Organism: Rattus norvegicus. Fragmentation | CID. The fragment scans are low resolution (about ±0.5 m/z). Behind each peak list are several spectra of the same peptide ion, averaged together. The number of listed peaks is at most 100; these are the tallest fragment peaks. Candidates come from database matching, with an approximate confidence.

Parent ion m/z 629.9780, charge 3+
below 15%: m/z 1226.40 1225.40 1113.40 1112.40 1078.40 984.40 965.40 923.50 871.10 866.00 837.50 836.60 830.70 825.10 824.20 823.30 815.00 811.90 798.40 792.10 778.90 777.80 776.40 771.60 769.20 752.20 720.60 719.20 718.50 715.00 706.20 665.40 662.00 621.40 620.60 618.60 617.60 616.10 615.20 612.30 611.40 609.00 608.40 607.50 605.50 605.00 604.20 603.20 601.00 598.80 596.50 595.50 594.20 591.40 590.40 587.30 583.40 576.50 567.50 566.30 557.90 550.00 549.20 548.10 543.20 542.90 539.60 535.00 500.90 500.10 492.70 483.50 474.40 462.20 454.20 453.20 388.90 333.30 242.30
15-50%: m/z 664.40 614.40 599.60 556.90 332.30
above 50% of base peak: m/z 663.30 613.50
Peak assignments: {"548.10": "y5+", "663.30": "y6+", "332.30": "y6++", "776.40": "y7+", "1112.40": "b11+", "556.90": "b11++", "1225.40": "b12+", "613.50": "b12++", "603.20": "b6-H2O+", "604.20": "b6-NH3+ or b12-H2O++", "664.40": "y6+ isotope", "1113.40": "b11+ isotope", "1226.40": "b12+ isotope"}
Assignment: GRPPNVGSAEFLDNTDAK
Estimated confidence: very strong
Modifications: none | Explained intensity: 59% | Backbone bonds with an ion: 3 of 17 | Stretches of unproven order: G1-F11, N14-K18